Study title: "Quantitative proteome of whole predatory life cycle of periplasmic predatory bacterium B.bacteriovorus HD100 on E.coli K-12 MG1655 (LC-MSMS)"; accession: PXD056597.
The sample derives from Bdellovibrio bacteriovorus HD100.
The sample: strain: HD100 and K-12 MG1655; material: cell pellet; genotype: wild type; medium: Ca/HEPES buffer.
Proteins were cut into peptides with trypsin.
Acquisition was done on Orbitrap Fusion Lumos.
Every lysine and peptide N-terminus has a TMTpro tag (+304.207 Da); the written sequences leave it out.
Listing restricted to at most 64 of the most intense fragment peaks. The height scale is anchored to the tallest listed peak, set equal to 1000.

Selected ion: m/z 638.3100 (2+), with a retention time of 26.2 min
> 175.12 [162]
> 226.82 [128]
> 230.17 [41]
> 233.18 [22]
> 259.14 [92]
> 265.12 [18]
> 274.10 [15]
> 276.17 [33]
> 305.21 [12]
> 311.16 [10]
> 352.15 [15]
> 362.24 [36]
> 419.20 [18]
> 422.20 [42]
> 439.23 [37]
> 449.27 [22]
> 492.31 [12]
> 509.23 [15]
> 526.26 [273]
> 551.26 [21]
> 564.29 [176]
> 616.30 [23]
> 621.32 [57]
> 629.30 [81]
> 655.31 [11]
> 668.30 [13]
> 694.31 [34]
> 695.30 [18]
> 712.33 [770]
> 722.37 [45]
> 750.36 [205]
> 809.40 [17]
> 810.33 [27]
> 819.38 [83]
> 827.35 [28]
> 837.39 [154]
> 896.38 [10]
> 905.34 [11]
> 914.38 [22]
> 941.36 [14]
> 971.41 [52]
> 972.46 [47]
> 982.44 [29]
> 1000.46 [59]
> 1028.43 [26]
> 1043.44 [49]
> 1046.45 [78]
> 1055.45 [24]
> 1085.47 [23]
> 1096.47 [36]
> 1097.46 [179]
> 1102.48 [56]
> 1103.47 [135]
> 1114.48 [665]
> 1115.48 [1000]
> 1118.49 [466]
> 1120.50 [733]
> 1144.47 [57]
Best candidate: GSDGESYTR, 0.99
Modified residues: only the fixed ones
Calculated monoisotopic mass: 1274.6063 Da
Precursor error: -0.7 ppm
Protein match: Flagellar hook protein FlgE (flgE, Q6MHY9)
Observed mass: 1274.605 Da
Order not shown by the fragments: none
Assigned peaks:
> 175.12 [162] y1
> 226.82 [128] ?
> 230.17 [41] ?
> 233.18 [22] ?
> 259.14 [92] y2-17
> 265.12 [18] ?
> 274.10 [15] int. GES
> 276.17 [33] y2
> 305.21 [12] whole tag
> 311.16 [10] ?
> 352.15 [15] int. SYT
> 362.24 [36] b1
> 419.20 [18] ?
> 422.20 [42] y3-17
> 439.23 [37] y3
> 449.27 [22] b2
> 492.31 [12] ?
> 509.23 [15] y4-17
> 526.26 [273] y4
> 551.26 [21] ?
> 564.29 [176] b3
> 616.30 [23] ?
> 621.32 [57] b4
> 629.30 [81] parent-18(2+)
> 655.31 [11] y5
> 668.30 [13] ?
> 694.31 [34] y6-18
> 695.30 [18] y6-17
> 712.33 [770] y6
> 722.37 [45] a5
> 750.36 [205] b5
> 809.40 [17] a6
> 810.33 [27] y7-17
> 819.38 [83] b6-18
> 827.35 [28] y7
> 837.39 [154] b6
> 896.38 [10] y8-18
> 905.34 [11] ?
> 914.38 [22] y8
> 941.36 [14] ?
> 971.41 [52] ?
> 972.46 [47] a7
> 982.44 [29] b7-18
> 1000.46 [59] b7
> 1028.43 [26] ?
> 1043.44 [49] ?
> 1046.45 [78] ?
> 1055.45 [24] ?
> 1085.47 [23] ?
> 1096.47 [36] ?
> 1097.46 [179] ?
> 1102.48 [56] ?
> 1103.47 [135] ?
> 1114.48 [665] ?
> 1115.48 [1000] ?
> 1118.49 [466] ?
> 1120.50 [733] ?
> 1144.47 [57] ?